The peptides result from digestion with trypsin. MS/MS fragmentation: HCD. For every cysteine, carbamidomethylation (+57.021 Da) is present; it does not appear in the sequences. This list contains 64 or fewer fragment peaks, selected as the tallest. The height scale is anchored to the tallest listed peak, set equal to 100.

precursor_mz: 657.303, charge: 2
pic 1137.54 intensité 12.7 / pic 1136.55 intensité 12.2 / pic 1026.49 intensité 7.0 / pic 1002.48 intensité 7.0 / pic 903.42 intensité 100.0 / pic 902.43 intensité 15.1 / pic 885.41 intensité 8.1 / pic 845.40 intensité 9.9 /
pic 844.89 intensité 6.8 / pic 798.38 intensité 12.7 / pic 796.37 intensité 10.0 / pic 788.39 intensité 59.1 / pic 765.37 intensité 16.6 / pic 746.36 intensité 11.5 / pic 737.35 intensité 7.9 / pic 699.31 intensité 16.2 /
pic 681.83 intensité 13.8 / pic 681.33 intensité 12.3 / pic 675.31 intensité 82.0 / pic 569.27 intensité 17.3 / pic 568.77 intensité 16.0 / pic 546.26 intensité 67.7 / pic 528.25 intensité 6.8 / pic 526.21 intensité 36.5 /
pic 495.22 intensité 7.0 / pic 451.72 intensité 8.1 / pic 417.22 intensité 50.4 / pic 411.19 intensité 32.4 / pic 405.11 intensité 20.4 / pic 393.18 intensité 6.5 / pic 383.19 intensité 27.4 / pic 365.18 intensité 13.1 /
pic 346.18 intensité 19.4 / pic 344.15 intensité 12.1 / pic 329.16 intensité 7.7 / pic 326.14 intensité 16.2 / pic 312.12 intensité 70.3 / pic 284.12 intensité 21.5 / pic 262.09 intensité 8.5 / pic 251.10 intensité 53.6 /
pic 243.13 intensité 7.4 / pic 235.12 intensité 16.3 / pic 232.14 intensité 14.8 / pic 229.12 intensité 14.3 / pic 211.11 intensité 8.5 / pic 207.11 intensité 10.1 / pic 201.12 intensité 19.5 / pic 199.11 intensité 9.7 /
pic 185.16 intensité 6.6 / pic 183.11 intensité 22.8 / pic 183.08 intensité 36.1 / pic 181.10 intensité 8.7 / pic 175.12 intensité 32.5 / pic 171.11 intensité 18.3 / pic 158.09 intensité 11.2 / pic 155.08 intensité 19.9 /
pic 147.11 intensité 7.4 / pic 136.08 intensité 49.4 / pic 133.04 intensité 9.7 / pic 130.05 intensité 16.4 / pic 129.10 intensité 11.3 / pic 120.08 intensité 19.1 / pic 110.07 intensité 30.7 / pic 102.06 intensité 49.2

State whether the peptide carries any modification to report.
Yes - cyclisation to pyroglutamate on the N-terminus.

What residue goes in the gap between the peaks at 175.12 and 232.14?
Measured gap 57.02 versus residue mass 57.02: a match to glycine (G).

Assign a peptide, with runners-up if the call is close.
[-17.0265]-QAEVDLEEANGR
Conf.: secure, 99%

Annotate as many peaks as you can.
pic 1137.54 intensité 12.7 n/a / pic 1136.55 intensité 12.2 n/a / pic 1026.49 intensité 7.0 n/a / pic 1002.48 intensité 7.0 n/a / pic 903.42 intensité 100.0 y8 / pic 902.43 intensité 15.1 n/a / pic 885.41 intensité 8.1 y8-H2O / pic 845.40 intensité 9.9 n/a /
pic 844.89 intensité 6.8 n/a / pic 798.38 intensité 12.7 n/a / pic 796.37 intensité 10.0 n/a / pic 788.39 intensité 59.1 y7 / pic 765.37 intensité 16.6 n/a / pic 746.36 intensité 11.5 n/a / pic 737.35 intensité 7.9 n/a / pic 699.31 intensité 16.2 n/a /
pic 681.83 intensité 13.8 n/a / pic 681.33 intensité 12.3 n/a / pic 675.31 intensité 82.0 y6 / pic 569.27 intensité 17.3 n/a / pic 568.77 intensité 16.0 n/a / pic 546.26 intensité 67.7 y5 / pic 528.25 intensité 6.8 y5-H2O / pic 526.21 intensité 36.5 b5 /
pic 495.22 intensité 7.0 n/a / pic 451.72 intensité 8.1 n/a / pic 417.22 intensité 50.4 y4 / pic 411.19 intensité 32.4 b4 / pic 405.11 intensité 20.4 n/a / pic 393.18 intensité 6.5 b4-H2O / pic 383.19 intensité 27.4 a4 / pic 365.18 intensité 13.1 n/a /
pic 346.18 intensité 19.4 y3 / pic 344.15 intensité 12.1 internal EVD / pic 329.16 intensité 7.7 y3-NH3 / pic 326.14 intensité 16.2 internal EVD-H2O / pic 312.12 intensité 70.3 b3 / pic 284.12 intensité 21.5 a3 / pic 262.09 intensité 8.5 n/a / pic 251.10 intensité 53.6 n/a /
pic 243.13 intensité 7.4 internal LE / pic 235.12 intensité 16.3 n/a / pic 232.14 intensité 14.8 y2 / pic 229.12 intensité 14.3 internal EV / pic 211.11 intensité 8.5 internal EV-H2O / pic 207.11 intensité 10.1 n/a / pic 201.12 intensité 19.5 internal EV-CO / pic 199.11 intensité 9.7 n/a /
pic 185.16 intensité 6.6 n/a / pic 183.11 intensité 22.8 n/a / pic 183.08 intensité 36.1 b2 / pic 181.10 intensité 8.7 n/a / pic 175.12 intensité 32.5 y1 / pic 171.11 intensité 18.3 n/a / pic 158.09 intensité 11.2 y1-NH3 / pic 155.08 intensité 19.9 a2 /
pic 147.11 intensité 7.4 n/a / pic 136.08 intensité 49.4 n/a / pic 133.04 intensité 9.7 n/a / pic 130.05 intensité 16.4 n/a / pic 129.10 intensité 11.3 n/a / pic 120.08 intensité 19.1 n/a / pic 110.07 intensité 30.7 n/a / pic 102.06 intensité 49.2 immonium E